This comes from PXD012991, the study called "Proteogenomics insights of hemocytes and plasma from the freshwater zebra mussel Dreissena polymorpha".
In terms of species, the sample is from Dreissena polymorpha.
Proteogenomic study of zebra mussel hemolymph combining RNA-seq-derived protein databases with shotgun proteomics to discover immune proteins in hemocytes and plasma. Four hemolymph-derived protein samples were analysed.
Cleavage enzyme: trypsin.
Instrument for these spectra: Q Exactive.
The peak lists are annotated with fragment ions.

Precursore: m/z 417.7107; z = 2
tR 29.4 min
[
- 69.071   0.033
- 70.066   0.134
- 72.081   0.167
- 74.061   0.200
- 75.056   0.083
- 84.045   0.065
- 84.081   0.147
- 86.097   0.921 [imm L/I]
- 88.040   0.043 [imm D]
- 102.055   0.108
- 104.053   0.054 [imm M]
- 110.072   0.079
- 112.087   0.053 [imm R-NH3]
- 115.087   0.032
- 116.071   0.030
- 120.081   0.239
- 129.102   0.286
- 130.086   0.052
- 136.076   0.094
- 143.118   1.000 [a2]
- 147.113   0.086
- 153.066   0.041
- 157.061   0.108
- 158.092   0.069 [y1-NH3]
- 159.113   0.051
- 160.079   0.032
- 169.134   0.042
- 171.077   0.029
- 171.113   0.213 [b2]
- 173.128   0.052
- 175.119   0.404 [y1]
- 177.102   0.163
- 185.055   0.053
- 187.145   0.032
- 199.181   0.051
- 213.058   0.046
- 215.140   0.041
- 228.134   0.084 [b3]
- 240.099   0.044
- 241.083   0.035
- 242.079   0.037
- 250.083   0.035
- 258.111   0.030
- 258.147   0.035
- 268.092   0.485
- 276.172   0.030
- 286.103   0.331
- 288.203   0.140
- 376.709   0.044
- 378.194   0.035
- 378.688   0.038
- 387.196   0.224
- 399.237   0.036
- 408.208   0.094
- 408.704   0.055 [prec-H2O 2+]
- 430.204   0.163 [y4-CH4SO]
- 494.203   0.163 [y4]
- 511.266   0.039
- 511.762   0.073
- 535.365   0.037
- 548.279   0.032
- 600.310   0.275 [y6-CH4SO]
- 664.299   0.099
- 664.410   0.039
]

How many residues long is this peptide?
8 residues.

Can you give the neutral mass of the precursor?
Multiplying (m/z − 1.00728) by 2 gives a neutral mass of 833.407 Da.

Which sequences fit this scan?
GIGIGM[Oxidation]DR, probability 0.90

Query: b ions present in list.
b2 and b3.